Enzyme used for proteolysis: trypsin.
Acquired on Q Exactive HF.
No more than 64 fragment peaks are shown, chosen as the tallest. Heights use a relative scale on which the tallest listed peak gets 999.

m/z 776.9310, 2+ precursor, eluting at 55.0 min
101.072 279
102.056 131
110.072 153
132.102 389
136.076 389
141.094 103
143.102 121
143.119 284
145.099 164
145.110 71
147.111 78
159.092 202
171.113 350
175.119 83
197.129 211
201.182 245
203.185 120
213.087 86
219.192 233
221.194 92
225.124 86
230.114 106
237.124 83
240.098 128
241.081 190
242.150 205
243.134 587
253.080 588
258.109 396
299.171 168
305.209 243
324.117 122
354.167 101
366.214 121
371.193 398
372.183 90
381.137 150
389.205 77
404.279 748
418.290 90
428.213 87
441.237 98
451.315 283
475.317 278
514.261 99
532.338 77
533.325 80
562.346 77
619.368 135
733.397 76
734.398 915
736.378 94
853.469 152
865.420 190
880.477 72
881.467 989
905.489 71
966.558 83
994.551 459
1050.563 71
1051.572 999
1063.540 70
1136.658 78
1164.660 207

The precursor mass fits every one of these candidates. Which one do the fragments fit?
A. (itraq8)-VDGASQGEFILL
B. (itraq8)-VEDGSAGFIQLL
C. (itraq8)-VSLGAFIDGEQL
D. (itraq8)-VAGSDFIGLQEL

Result: D, (itraq8)-VAGSDFIGLQEL.

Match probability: 0.99
Fragment matches: {"immonium Q": 101.072, "immonium E": 102.056, "y1": 132.102, "IG-CO internal": 143.119, "IG internal": 171.113, "QE-CO internal": 230.114, "QE-H2O internal": 240.098, "LQ internal": 242.150, "y2-H2O": 243.134, "QE internal": 258.109, "GLQ internal": 299.171, "y3-H2O": 371.193, "y3": 389.205, "b1": 404.279, "GLQE internal": 428.213, "b2": 475.317, "b3": 532.338, "b4": 619.368, "b5": 734.398, "a6": 853.469, "b6": 881.467, "a7": 966.558, "b7": 994.551, "b8": 1051.572, "a9": 1136.658, "b9": 1164.660}